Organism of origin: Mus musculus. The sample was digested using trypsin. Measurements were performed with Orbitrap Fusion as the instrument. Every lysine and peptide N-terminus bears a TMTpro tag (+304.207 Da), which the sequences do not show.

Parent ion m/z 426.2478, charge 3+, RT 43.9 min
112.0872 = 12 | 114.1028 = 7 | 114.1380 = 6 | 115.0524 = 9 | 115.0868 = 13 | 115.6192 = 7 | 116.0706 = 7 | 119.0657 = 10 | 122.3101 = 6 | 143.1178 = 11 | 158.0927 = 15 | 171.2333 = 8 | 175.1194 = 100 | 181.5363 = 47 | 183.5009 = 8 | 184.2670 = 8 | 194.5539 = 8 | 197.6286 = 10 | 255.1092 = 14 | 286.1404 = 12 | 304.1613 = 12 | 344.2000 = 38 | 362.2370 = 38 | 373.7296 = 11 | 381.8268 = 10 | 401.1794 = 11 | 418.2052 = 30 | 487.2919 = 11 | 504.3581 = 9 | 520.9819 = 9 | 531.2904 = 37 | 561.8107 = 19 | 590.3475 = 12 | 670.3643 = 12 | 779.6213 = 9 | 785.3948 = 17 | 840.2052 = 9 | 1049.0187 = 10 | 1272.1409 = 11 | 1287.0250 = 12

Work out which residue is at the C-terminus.
That is arginine (R).

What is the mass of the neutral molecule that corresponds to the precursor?
It comes to 1275.722 Da, via (m/z − 1.00728) × 3.

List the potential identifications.
GLDRINER
Probability correct: 0.99

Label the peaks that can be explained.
{"y1": 175.1194, "y5^2+": 344.2000, "b1": 362.2370, "y4": 531.2904, "y3": 418.2052, "y6-NH3": 785.3948, "y1-NH3": 158.0927, "R-NH3 immonium": 112.0872, "y5-NH3": 670.3643, "y2": 304.1613, "b3": 590.3475, "b6^2+": 487.2919, "b4^2+": 373.7296, "y3-NH3": 401.1794}

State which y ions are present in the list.
y1, y2, y3, y4 and y5.